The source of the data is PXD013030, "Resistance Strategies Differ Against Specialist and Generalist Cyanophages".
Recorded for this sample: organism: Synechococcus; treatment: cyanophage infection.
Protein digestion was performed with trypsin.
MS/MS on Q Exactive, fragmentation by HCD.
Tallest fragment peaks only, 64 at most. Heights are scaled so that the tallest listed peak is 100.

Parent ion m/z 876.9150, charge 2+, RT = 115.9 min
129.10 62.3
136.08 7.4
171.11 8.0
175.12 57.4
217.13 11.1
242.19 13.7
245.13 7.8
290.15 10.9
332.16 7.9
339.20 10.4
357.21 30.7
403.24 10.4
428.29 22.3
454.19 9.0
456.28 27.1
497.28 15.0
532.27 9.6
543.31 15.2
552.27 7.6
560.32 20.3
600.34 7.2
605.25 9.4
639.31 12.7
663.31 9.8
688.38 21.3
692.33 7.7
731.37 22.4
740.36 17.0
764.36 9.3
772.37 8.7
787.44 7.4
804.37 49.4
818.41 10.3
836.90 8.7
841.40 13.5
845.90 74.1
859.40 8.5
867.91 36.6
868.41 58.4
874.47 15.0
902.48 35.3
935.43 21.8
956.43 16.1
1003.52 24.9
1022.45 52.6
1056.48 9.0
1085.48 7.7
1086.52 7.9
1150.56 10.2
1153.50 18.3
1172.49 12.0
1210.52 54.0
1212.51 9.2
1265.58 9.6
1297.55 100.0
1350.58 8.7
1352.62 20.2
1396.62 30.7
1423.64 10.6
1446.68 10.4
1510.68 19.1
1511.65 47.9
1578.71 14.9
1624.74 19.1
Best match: KLDVSGMSGNTMEIDR
Assignment confidence: confident, 99%
Chemical formula: C70H121N21O27S2; Intensity explained: 53%; Bond coverage: 13 of 15; Neutral mass: 1751.815 Da
Assigned peaks:
1297.55	y12
868.41	prec-NH3(2+)
175.12	y1
1210.52	y11
1022.45	y9
1511.65	y14
867.91	prec-H2O(2+)
357.21	b3
1396.62	y13
456.28	b4
731.37	b7
428.29	a4
935.43	y8
1624.74	y15
1153.50	y10
543.31	b5
1578.71	b15
242.19	b2
290.15	y2
339.20	b3-H2O
818.41	b8
663.31	y5
532.27	y4
764.36	y6
600.34	b6
Another precursor seems to contribute: FPSASDM[Oxidation]ESVQGSIQR (2+, m/z 877.90): b2 245.13, b3 332.16, y5 560.32, y6 688.38, y7 787.44, y8 874.47, y9 1003.52, y10 1150.56, y11 1265.58, y12 1352.62, y13 1423.64, y14 1510.68